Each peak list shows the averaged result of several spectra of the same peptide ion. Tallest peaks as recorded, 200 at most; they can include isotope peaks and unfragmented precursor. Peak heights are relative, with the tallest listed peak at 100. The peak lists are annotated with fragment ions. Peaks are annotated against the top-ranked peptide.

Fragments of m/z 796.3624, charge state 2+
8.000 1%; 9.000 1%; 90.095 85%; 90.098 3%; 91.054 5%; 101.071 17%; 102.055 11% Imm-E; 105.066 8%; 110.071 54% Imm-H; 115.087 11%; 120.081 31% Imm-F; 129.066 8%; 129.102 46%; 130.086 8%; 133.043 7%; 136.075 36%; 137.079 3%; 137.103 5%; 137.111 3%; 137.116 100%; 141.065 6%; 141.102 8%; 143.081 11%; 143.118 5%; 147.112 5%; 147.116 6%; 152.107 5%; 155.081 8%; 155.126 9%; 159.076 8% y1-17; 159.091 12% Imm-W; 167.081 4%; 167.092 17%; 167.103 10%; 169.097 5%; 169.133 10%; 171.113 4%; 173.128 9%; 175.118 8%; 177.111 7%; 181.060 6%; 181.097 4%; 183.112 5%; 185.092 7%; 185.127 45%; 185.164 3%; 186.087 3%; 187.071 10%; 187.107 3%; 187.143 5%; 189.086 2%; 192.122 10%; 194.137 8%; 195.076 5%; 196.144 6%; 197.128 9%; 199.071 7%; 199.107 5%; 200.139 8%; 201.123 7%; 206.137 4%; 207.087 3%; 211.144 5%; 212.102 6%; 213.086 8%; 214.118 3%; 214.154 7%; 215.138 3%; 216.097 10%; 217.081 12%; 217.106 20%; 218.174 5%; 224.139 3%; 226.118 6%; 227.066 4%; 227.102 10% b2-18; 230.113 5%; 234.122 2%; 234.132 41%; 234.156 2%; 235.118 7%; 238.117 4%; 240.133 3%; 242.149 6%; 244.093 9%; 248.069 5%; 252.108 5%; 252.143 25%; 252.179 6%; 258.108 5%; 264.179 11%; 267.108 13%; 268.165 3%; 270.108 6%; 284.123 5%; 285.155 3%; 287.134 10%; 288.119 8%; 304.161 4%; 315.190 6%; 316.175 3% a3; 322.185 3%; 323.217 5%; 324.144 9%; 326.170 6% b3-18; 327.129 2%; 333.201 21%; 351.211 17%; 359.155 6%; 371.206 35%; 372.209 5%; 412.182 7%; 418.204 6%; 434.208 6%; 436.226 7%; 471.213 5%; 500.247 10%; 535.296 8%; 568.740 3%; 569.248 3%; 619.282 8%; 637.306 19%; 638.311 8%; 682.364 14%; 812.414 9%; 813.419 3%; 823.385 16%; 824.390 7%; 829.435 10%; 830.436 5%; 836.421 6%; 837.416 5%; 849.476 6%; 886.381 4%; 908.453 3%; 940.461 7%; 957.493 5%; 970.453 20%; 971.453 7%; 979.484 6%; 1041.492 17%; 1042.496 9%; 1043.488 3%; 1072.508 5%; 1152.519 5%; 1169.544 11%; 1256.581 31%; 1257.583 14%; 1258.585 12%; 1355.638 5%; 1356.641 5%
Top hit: DK[+0.9840]VSQ[+0.9840]AFWHEWR[+0.9840]
Match confidence: possible, 60%

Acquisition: Material from Escherichia coli was analysed. Fragmentation method: HCD.